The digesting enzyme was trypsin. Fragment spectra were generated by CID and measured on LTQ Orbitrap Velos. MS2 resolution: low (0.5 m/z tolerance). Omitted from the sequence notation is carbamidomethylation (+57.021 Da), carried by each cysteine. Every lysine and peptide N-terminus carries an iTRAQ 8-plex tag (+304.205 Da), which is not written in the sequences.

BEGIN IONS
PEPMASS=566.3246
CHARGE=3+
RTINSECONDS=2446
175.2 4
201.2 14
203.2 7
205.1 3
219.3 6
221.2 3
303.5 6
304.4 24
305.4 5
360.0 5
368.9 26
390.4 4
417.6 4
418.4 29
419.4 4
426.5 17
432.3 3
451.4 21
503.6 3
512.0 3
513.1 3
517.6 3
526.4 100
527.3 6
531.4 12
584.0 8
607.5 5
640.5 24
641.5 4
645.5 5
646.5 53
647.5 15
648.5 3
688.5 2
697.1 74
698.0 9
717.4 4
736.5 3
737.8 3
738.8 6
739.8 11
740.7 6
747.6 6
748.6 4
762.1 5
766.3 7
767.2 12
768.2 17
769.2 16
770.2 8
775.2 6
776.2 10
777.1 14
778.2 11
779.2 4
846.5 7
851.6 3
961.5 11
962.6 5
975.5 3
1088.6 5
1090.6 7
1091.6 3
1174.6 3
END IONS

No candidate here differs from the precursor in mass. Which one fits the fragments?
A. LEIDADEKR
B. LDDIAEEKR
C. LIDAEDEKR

Answer: C

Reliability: 0.99
Interpreted peaks:
175.2 → y1
607.5 → y2
304.4 → y2++
736.5 → y3
368.9 → y3++
851.6 → y4
426.5 → y4++
526.4 → y6++
584.0 → y7++
640.5 → y8++
418.4 → b1
531.4 → b2
646.5 → b3
717.4 → b4
846.5 → b5
961.5 → b6
1090.6 → b7
762.1 → b8++
390.4 → a1
503.6 → a2
419.4 → b1 13C
647.5 → b3 13C
1091.6 → b7 13C